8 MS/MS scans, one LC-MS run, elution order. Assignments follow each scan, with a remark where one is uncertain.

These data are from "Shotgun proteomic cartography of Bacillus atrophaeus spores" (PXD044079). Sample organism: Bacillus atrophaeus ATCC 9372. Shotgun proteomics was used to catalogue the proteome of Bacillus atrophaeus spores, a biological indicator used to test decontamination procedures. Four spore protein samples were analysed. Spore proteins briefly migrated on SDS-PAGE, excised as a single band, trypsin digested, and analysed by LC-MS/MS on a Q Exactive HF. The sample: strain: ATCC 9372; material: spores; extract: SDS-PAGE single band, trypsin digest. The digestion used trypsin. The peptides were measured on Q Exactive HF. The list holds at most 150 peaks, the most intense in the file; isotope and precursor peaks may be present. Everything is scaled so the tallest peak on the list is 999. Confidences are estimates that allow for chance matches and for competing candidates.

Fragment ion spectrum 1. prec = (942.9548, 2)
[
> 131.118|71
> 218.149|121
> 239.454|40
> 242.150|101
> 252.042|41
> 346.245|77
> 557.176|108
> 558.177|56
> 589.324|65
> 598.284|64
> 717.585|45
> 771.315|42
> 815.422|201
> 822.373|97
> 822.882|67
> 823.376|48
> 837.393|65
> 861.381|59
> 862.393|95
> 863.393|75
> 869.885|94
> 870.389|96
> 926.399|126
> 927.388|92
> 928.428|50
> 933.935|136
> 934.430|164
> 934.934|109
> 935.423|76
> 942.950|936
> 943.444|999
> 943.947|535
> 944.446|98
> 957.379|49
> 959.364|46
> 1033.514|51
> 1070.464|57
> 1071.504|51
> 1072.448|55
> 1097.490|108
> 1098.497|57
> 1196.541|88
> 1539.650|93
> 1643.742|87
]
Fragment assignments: y2 +AK 218.149; y3 +K 346.245; y5 +NE 589.324; y7 +PE 815.422; y15 1643.742; y15++ 822.373; b2 +LQ 242.150; b9 957.379; b10 +L 1070.464; b14 1539.650; b16++ +KA 869.885; b16-NH3++ 861.381; precursor-H2O++ 933.935; precursor++ 942.950; b16++ 13C 870.389; precursor-H2O++ 13C 934.430; precursor-H2O++ 13C2 934.934; precursor++ 13C 943.444; precursor++ 13C2 943.947; precursor++ 13C3 944.446
Match: LQSGSGFEELPENEKAK and a sodium ion in place of a proton (+21.982 Da), position not fixed by the fragments
Assignment confidence: 40%
Observed mass: 1883.895 Da

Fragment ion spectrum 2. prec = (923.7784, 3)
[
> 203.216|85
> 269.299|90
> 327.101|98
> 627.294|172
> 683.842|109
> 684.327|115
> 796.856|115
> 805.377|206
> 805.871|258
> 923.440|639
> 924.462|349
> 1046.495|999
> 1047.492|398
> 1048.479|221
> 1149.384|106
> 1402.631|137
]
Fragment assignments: y9 1046.495; b11++ 627.294; b12++ +L 683.842; b14++ +NE 805.377; b14-NH3++ 796.856; precursor+++ 923.440; y9 13C 1047.492
Match: AHHHIQETGNQLNEIPLNMEEASR isolated at M+1
Assignment confidence: 60%
Observed mass: 2768.313 Da (M+1 peak)

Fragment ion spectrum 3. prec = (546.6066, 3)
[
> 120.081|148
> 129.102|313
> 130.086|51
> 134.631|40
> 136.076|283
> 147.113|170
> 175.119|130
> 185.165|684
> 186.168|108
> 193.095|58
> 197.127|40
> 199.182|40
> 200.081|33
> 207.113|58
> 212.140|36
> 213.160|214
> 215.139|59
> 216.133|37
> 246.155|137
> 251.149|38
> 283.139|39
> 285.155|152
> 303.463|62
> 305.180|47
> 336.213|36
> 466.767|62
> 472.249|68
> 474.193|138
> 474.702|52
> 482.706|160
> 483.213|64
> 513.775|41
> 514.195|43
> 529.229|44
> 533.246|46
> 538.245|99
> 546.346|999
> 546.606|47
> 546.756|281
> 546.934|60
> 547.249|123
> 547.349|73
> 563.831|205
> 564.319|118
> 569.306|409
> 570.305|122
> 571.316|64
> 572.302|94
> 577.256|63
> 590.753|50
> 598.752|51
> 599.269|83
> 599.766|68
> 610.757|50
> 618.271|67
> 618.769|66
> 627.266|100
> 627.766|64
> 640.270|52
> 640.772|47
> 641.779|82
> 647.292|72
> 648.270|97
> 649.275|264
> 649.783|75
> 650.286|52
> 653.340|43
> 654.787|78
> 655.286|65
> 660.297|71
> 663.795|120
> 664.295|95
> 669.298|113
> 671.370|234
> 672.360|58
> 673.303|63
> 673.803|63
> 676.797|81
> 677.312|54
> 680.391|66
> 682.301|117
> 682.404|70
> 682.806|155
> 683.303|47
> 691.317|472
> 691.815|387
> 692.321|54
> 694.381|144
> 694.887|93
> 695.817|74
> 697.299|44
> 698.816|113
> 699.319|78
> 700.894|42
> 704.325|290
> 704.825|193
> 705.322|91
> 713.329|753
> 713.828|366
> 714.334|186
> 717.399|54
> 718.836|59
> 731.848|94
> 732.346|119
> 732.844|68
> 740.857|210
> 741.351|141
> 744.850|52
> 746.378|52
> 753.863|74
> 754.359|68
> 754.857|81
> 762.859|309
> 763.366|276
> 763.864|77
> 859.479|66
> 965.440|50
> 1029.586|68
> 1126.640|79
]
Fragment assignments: y1 +K 147.113; y3 +GT 305.180; y12++ 599.269; y13++ +E 663.795; y14++ +V 713.329; y15++ +V 762.859; b2 +IV 213.160; y1-H2O 129.102; y1-NH3 130.086; y12-NH3++ 590.753; y13-H2O++ 654.787; y14-H2O++ 704.325; y15-H2O++ 753.863; a2 185.165; precursor+++ 546.606; a2 13C 186.168; y12++ 13C 599.766; y13-H2O++ 13C 655.286; y13++ 13C 664.295; y14-H2O++ 13C 704.825; y14-H2O++ 13C2 705.322; y14++ 13C 713.828; y14++ 13C2 714.334; y15-H2O++ 13C 754.359; y15-H2O++ 13C2 754.857; y15++ 13C 763.366; y15++ 13C2 763.864
Match: IVVEAANGPTTLEGTK plus a calcium ion in place of two protons (+37.947 Da), site not determined
Assignment confidence: 40%
Observed mass: 1636.798 Da

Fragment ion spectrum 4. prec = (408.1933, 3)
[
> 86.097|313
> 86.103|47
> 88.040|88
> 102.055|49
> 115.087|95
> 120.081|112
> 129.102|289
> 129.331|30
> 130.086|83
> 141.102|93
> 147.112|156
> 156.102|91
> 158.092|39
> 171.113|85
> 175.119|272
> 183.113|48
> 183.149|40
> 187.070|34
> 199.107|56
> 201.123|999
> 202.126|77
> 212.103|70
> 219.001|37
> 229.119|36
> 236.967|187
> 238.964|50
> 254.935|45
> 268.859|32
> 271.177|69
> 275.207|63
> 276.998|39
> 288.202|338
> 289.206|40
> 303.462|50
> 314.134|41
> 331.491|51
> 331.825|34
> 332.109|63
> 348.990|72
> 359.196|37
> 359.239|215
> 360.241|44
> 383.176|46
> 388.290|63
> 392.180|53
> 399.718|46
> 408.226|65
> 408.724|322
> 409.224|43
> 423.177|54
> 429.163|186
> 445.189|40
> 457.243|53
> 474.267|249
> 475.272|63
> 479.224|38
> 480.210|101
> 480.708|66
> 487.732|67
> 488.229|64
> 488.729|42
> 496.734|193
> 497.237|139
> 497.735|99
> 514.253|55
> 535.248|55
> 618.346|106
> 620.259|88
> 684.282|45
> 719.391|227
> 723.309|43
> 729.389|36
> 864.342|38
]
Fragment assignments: y1 +R 175.119; y2 +L 288.202; y3 +A 359.239; y4 +D 474.267; y5++ +E[+23.9581] 314.134; y6 +G 684.282; y7++ +V 392.180; b2 +DI 229.119; b8 864.342; y1-NH3 158.092; y2-NH3 271.177; y4-NH3 457.243; y7-H2O++ 383.176; a1 88.040; a2 201.123; internal-DA 187.070; internal-PN 212.103; immonium L/I 86.097; a2 13C 202.126; y2 13C 289.206; y3 13C 360.241; y4 13C 475.272
Match: DIPNVGEDALR and an aluminium ion in place of three protons (+23.958 Da), position not fixed by the fragments
Assignment confidence: 90%
Protein match: DNA-directed RNA polymerase subunit beta (rpoB, A0ABM5M3Q1); Position in protein: 812-822; Observed mass: 1221.558 Da

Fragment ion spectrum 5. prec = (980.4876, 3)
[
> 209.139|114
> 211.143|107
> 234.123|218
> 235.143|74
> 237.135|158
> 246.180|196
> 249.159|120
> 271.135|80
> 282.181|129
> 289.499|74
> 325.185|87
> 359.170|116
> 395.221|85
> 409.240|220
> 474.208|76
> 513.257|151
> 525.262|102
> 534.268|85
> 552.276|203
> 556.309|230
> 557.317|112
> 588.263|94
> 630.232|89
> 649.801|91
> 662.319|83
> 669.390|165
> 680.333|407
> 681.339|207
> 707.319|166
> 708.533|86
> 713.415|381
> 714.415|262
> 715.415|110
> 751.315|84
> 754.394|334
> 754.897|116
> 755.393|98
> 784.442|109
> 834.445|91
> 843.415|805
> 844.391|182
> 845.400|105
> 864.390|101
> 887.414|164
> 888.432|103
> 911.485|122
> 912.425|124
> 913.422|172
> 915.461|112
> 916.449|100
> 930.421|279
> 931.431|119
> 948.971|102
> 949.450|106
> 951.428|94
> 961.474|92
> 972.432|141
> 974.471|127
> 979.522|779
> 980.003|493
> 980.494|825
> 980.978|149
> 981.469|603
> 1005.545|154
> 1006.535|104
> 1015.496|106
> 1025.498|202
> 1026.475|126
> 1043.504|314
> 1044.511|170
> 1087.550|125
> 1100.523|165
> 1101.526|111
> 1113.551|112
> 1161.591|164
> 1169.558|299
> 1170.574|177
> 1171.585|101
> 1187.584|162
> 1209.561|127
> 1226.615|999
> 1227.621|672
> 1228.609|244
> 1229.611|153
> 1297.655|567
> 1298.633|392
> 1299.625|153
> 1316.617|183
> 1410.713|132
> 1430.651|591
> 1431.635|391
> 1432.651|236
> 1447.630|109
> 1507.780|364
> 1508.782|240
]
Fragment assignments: y2 +VK 246.180; y3 +Y 409.240; y4 +F 556.309; y5 +L 669.390; y8 +NGA 911.485; y12 1226.615; y13 +A 1297.655; y14 +L 1410.713; y15 +P 1507.780; y15++ 754.394; b2 +HV 237.135; b5 +DTV 552.276; b6 +Q 680.333; b7 +Y 843.415; b8 +S 930.421; b9 +L 1043.504; b10 +G 1100.523; b11 +S 1187.584; b12 +E 1316.617; b13 +N 1430.651; b18++ 913.422; y12-NH3 1209.561; b5-H2O 534.268; b6-H2O 662.319; b8-H2O 912.425; b9-H2O 1025.498; b9-NH3 1026.475; b9-H2O++ 513.257; b11-H2O 1169.558; b12-H2O++ 649.801; b13-NH3++ 707.319; b19-H2O++ 961.474; a2 209.139; internal-PL 211.143; internal-PLA 282.181; internal-NPL 325.185; y4 13C 557.317; b6 13C 681.339; y15++ 13C 754.897; y15++ 13C2 755.393; b8 13C 931.431; b9 13C 1044.511; b10 13C 1101.526; y12 13C 1227.621; y15 13C 1508.782
Match: HVDTVQYSLGSENPLAGGNSNGALFYVK isolated at M+2
Assignment confidence: 98%
PTMs: none; Chemical formula: C130H197N35O43; Explained intensity: 53%; Protein match: Transporter involved in surfactin self-resistance (BATR1942_00890, A0ABM5LTE9); Position in protein: 626-653; Observed mass: 2938.441 Da (M+2 peak)

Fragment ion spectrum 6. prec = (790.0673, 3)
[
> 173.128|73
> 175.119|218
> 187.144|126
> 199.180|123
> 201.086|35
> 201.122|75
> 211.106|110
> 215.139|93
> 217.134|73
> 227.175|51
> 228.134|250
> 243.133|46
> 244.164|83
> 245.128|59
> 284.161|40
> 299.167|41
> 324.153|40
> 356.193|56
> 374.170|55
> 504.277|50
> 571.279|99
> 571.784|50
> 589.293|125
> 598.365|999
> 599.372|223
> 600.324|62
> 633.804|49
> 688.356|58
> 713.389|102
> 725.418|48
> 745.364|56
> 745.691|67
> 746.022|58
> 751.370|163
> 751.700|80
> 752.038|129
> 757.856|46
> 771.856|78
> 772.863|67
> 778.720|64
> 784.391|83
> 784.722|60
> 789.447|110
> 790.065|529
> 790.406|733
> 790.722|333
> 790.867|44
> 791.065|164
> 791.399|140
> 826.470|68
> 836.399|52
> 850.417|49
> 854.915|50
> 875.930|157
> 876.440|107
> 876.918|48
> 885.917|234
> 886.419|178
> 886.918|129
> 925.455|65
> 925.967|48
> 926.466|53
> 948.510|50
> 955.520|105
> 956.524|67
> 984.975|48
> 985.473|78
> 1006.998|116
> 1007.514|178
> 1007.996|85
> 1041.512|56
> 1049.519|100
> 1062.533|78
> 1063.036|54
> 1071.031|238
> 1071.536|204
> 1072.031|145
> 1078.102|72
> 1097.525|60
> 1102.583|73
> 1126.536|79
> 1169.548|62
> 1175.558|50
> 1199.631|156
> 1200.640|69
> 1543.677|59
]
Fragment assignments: y1 +R 175.119; y5 598.365; y6 +D 713.389; y7 +I 826.470; y8 +E 955.520; y9 +F 1102.583; y10 +P 1199.631; y10++ 600.324; y15++ 875.930; y16++ +V 925.455; y17++ +Y 1006.998; y18++ +Q 1071.031; b2 +VQ 228.134; b3 +Q 356.193; b10 1169.548; y18-NH3++ 1062.533; y19-NH3++ 1126.536; b2-NH3 211.106; precursor-NH3+++ 784.391; precursor+++ 790.065; internal-VT-CO 173.128; internal-VT 201.122; internal-EI-CO 215.139; internal-PF-CO 217.134; internal-EI 243.133; internal-PF 245.128; internal-PFE 374.170; y5 13C 599.372; precursor-NH3+++ 13C 784.722; precursor+++ 13C 790.406; y8 13C 956.524; y18-NH3++ 13C 1063.036; y18++ 13C 1071.536; y18++ 13C2 1072.031; y10 13C 1200.640
Match: VQQYVTELGIPFEIDPNLVR, carrying a calcium ion in place of two protons (+37.947 Da) at an undetermined site
Assignment confidence: 90%
Protein match: Histidine--tRNA ligase (hisS, A0ABM5LZI4); Position in protein: 239-258; Observed mass: 2367.180 Da

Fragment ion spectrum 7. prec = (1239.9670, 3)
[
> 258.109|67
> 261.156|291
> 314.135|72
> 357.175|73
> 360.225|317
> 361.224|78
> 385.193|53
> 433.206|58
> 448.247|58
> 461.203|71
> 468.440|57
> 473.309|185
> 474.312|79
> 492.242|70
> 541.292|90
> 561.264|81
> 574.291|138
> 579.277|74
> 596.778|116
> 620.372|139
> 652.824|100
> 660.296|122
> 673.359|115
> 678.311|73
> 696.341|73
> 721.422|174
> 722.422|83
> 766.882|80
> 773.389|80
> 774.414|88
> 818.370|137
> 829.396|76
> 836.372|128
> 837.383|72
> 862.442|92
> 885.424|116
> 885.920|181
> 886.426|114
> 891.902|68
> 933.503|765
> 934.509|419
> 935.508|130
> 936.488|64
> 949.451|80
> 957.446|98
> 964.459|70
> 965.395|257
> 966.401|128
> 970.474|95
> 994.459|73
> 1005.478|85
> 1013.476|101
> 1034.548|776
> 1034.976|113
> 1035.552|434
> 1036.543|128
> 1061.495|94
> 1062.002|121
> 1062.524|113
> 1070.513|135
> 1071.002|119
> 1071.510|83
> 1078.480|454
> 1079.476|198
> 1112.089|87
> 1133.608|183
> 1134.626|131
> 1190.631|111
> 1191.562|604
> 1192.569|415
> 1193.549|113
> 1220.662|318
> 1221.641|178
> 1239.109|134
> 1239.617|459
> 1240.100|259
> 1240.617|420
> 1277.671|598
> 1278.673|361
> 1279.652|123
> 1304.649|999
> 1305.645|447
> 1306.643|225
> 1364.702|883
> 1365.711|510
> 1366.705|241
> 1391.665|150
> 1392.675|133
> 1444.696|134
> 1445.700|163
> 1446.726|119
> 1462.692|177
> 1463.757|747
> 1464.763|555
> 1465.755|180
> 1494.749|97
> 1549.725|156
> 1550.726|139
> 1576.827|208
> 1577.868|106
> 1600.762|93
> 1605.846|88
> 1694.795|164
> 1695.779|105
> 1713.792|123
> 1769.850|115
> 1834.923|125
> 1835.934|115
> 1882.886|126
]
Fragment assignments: y2 +NK 261.156; y3 +V 360.225; y4 +I 473.309; y5 +F 620.372; y6 +T 721.422; y8 +PD 933.503; y9 +T 1034.548; y10 +V 1133.608; y11 +S 1220.662; y12 +G 1277.671; y13 +S 1364.702; y14 +V 1463.757; y15 +I 1576.827; b9 965.395; b10 +L 1078.480; b11 +L 1191.562; b12 +I 1304.649; b12++ 652.824; b13 +S 1391.665; b13++ 696.341; b14 +A 1462.692; b15 +S 1549.725; b17 +YG 1769.850; b17++ 885.424; b18 +L 1882.886; b19++ +G 970.474; b20++ +E 1034.976; b21++ +A 1070.513; y14-NH3 1446.726; b14-H2O 1444.696; b14-NH3 1445.700; b16-H2O 1694.795; b21-H2O++ 1061.495; internal-GEA 258.109; internal-TPD 314.135; internal-GLGE 357.175; internal-PDTF 461.203; internal-PDTFIV 673.359; y4 13C 474.312; y6 13C 722.422; b17++ 13C 885.920; b17++ 13C2 886.426; y8 13C 934.509; y8 13C2 935.508; b9 13C 966.401; y9 13C 1035.552; b21-H2O++ 13C 1062.002; b10 13C 1079.476; b11 13C 1192.569; y12 13C 1278.673; b12 13C 1305.645; b12 13C2 1306.643; y13 13C 1365.711; y13 13C2 1366.705; b13 13C 1392.675; y14 13C 1464.763; y14 13C2 1465.755; b15 13C 1550.726
Match: NPVTHDDGELLISASYGLGEAIVSGSVTPDTFIVNK isolated at M+2
Assignment confidence: 99%
PTMs: none; Chemical formula: C164H259N41O57; Explained intensity: 73%; Protein match: Phosphotransferase (BATR1942_15470, A0ABN3ZG24); Position in protein: 175-210; Observed mass: 3716.879 Da (M+2 peak)

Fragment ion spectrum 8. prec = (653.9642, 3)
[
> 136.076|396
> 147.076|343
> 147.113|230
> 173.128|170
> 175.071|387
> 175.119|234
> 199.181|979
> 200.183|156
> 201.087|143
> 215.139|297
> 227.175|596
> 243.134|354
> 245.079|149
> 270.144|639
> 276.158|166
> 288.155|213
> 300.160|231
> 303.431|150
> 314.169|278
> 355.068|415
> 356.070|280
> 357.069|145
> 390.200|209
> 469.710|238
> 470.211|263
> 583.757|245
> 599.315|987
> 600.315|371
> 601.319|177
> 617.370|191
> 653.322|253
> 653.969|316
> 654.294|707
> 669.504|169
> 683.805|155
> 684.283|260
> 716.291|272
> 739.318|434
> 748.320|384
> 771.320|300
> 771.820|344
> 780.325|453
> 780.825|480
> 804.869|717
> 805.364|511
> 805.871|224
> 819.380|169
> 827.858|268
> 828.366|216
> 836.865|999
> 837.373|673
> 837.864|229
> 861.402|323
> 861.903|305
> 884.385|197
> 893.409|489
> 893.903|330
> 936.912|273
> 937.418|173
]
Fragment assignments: y1 +K 147.113; y2 +E 276.158; y13++ 780.325; y14++ +I 836.865; y15++ +L 893.409; b2 +SS 175.071; b3 +L 288.155; y5-CH4SO 601.319; y13-H2O++ 771.320; y14-CH4SO++ 804.869; y14-H2O++ 827.858; b3-H2O 270.144; a2 147.076; internal-AEL 314.169; y13-H2O++ 13C 771.820; y13++ 13C 780.825; y14-CH4SO++ 13C 805.364; y14-CH4SO++ 13C2 805.871; y14-H2O++ 13C 828.366; y14++ 13C 837.373; y15++ 13C 893.903
Match: SSLIEAVAELDEELM[+15.9949]EK + a calcium ion in place of two protons (+37.947 Da) (site open)
Assignment confidence: 40%
Observed mass: 1958.871 Da